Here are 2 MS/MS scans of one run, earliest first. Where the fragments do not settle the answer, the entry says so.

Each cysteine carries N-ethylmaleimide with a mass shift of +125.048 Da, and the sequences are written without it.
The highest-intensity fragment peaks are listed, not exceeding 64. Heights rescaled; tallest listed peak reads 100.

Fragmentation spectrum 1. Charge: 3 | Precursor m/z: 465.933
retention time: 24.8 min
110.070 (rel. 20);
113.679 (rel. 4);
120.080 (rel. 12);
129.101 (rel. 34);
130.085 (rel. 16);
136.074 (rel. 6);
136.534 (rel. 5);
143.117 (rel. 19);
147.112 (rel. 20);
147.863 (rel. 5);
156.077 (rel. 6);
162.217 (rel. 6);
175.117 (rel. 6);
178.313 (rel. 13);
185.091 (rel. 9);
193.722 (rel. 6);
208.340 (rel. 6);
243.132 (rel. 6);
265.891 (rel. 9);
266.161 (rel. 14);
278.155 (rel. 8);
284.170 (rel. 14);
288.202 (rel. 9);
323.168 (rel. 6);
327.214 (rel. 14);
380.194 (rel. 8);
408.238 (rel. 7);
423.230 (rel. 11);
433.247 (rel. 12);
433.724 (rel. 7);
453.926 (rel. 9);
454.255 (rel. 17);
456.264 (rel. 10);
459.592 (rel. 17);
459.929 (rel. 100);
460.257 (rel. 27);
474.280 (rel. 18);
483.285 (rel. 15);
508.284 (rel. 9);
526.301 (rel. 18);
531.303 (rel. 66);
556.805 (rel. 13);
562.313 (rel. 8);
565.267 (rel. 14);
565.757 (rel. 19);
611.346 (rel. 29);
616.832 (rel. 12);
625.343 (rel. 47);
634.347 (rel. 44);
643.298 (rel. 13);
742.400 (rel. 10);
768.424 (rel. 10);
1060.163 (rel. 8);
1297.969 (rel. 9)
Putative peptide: RGIFGPNKLEHK
Confidence: near certain, 98%
Next best: nothing close
Chemical formula: C63H102N20O16
Calculated monoisotopic mass: 1394.7783 Da
Explained intensity: 64%
Peak identities: 110.070 = immonium H, 120.080 = immonium F, 129.101 = y1-H2O, 130.085 = y1-NH3, 147.112 = y1, 243.132 = internal LE, 266.161 = y2-H2O, 284.170 = y2, 327.214 = b3, 380.194 = internal LEH, 433.247 = y7^2, 456.264 = b4-H2O, 459.929 = prec-H2O^3, 460.257 = prec-NH3^3, 474.280 = b4, 483.285 = b9-H2O^2, 508.284 = y4-H2O, 526.301 = y4, 531.303 = b5, 556.805 = b10^2, 611.346 = y11-H2O^2, 616.832 = b11-NH3^2, 625.343 = b11^2, 742.400 = b7, 768.424 = y6

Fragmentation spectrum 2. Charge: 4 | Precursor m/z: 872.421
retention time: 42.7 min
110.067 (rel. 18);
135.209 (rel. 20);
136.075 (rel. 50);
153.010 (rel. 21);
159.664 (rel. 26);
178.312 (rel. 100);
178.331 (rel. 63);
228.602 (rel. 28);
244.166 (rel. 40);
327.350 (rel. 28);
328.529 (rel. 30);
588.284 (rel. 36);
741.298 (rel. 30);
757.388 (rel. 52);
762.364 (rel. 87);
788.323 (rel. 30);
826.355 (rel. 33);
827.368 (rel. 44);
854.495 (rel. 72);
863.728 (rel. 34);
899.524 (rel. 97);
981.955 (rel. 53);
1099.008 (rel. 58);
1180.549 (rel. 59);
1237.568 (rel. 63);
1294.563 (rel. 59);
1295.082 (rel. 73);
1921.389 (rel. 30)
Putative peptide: RAPSASTSSSSSSSSRPGPSTYAYNNPTTGSVLPK
Confidence: toss-up, 60%
Next best: nothing close
Peak identities: 136.075 = immonium Y, 244.166 = y2, 762.364 = b16^2, 899.524 = y9, 981.955 = b21^2, 1099.008 = b23^2, 1180.549 = b24^2, 1237.568 = b25^2, 1294.563 = b26^2

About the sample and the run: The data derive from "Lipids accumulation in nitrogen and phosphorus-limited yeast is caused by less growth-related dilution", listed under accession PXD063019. Species in the dataset: Yarrowia lipolytica and Rhodotorula toruloides. Sample conditions: strain: IFO0880; material: cells; method: label-free data-dependent acquisition, Orbitrap Fusion Lumos. The proteins had been digested by trypsin. The data were collected using HCD fragmentation.